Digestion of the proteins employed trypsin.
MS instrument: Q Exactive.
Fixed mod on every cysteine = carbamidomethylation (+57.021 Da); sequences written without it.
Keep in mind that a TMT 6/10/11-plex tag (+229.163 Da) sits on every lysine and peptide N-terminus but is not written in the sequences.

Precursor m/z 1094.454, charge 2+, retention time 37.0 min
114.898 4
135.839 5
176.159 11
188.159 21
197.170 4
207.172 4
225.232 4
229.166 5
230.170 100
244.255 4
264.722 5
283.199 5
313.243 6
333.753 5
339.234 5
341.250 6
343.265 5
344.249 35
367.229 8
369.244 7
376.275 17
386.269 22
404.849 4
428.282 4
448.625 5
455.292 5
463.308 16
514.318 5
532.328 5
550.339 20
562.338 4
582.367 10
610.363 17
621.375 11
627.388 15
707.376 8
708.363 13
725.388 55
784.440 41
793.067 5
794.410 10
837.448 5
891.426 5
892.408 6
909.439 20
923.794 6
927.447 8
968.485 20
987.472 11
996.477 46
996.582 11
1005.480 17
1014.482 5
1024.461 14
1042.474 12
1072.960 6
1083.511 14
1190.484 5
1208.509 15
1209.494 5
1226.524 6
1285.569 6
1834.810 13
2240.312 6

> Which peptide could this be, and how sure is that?
RSHDS(+79.97)DDS(+79.97)DYASSK [0.95]

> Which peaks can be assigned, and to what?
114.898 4 none
135.839 5 none
176.159 11 none
188.159 21 none
197.170 4 none
207.172 4 none
225.232 4 none
229.166 5 none
230.170 100 intact tag
244.255 4 none
264.722 5 none
283.199 5 none
313.243 6 none
333.753 5 none
339.234 5 none
341.250 6 none
343.265 5 none
344.249 35 none
367.229 8 none
369.244 7 none
376.275 17 y1
386.269 22 b1
404.849 4 none
428.282 4 none
448.625 5 none
455.292 5 b2-H2O
463.308 16 y2
514.318 5 none
532.328 5 y3-H2O
550.339 20 y3
562.338 4 none
582.367 10 a3
610.363 17 b3
621.375 11 y4
627.388 15 none
707.376 8 b4-H2O
708.363 13 b4-NH3
725.388 55 b4
784.440 41 y5
793.067 5 none
794.410 10 b5-H3PO4
837.448 5 none
891.426 5 none
892.408 6 none
909.439 20 b6-H3PO4
923.794 6 none
927.447 8 none
968.485 20 y7-H3PO4
987.472 11 none
996.477 46 none
996.582 11 none
1005.480 17 none
1014.482 5 none
1024.461 14 b7-H3PO4
1042.474 12 none
1072.960 6 none
1083.511 14 y8-H3PO4
1190.484 5 none
1208.509 15 none
1209.494 5 none
1226.524 6 none
1285.569 6 none
1834.810 13 none
2240.312 6 none

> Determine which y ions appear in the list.
y1, y2, y3, y4 and y5.

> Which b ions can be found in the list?
b1, b3 and b4.

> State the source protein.
G patch domain-containing protein 8 (GPATCH8, Q9UKJ3), residues 907 to 920.

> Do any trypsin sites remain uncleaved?
Missed cleavage count: 1; located after R1.